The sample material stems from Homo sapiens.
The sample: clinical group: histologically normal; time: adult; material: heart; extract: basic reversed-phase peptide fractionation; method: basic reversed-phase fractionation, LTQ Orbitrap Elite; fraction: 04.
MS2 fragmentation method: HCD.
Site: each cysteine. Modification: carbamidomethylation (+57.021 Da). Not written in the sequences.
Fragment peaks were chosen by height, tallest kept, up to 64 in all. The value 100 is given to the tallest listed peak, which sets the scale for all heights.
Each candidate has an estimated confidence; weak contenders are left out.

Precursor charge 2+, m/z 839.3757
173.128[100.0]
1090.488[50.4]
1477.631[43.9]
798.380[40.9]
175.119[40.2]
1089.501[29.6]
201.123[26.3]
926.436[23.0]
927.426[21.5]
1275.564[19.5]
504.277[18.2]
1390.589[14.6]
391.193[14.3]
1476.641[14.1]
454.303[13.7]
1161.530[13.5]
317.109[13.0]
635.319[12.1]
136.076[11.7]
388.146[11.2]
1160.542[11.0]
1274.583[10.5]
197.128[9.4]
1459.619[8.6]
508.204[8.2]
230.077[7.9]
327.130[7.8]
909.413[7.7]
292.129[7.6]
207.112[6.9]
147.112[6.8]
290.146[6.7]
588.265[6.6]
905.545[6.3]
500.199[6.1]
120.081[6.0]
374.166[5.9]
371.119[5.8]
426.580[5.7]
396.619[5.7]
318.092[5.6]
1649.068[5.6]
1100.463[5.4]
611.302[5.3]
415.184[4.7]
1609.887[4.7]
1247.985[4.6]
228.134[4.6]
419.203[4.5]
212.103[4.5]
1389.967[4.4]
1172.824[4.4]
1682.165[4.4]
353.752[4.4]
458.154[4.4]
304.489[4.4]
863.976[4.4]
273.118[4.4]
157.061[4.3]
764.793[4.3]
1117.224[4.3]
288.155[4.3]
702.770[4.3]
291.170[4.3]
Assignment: SISDNAYQ[+0.9840]YMLTDR - probable, 90%; alternatively SISDN[+0.9840]AYQYMLTDR - unlikely, 10%
Modified residues: deamidation on Q8
Chemical formula: C71H108N18O27S
Share of listed intensity explained: 65%
Bond coverage: 12 of 13
Order not shown by the fragments: S1-I2
Fragment annotation (first sequence): Imm-Y = 136.08; a2 = 173.13; y1 = 175.12; b2 = 201.12; internal DN = 230.08; y2-NH3 = 273.12; b3 = 288.16; y2 = 290.15; internal SDN = 317.11; y3-NH3 = 374.17; internal SDNA = 388.15; y3 = 391.19; b5-NH3 = 500.20; y4 = 504.28; b6 = 588.27; y5 = 635.32; y6 = 798.38; y7-H2O = 909.41; y7 = 927.43; y8 = 1090.49; y9 = 1161.53; y10 = 1275.56; y11 = 1390.59; y12-H2O = 1459.62; y12 = 1477.63